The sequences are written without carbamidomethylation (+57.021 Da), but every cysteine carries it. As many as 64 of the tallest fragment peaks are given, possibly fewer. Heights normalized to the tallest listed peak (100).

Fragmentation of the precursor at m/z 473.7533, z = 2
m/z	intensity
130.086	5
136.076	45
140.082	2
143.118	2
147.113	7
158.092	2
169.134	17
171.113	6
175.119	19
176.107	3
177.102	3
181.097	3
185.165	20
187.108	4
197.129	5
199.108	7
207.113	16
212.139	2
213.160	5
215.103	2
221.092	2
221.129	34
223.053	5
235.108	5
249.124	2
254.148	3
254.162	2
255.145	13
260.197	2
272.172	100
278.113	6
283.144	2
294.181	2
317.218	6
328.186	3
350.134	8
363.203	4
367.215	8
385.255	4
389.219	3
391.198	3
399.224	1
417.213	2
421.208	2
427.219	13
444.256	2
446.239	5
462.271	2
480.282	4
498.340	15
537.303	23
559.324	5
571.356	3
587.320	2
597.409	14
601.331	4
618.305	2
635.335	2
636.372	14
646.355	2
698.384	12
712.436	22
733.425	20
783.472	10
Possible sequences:
* TFPTIDPR	45%
* TFPTLDPR	45%
Mass alone cannot separate the I and L versions.
Precursor neutral mass: 945.492 Da
Fragment matches, assuming the first: 158.092 -> y1-NH3, 175.119 -> y1, 221.129 -> a2, 249.124 -> b2, 254.162 -> y2-H2O, 255.145 -> y2-NH3, 272.172 -> y2, 427.219 -> internal-PTID, 601.331 -> y5, 698.384 -> y6
Likely interfering peptide: LVPVGYGIK, 2+, precursor 473.29. Ions: 147.113 -> y1, 213.160 -> b2, 260.197 -> y2, 317.218 -> y3, 480.282 -> y4, 537.303 -> y5, 636.372 -> y6, 733.425 -> y7

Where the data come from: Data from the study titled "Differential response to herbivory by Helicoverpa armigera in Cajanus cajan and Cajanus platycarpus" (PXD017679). Sample: Cajanus cajan. Experimental condition: material: leaf. Proteolysis was carried out with trypsin. Note that the instrument was Q Exactive HF.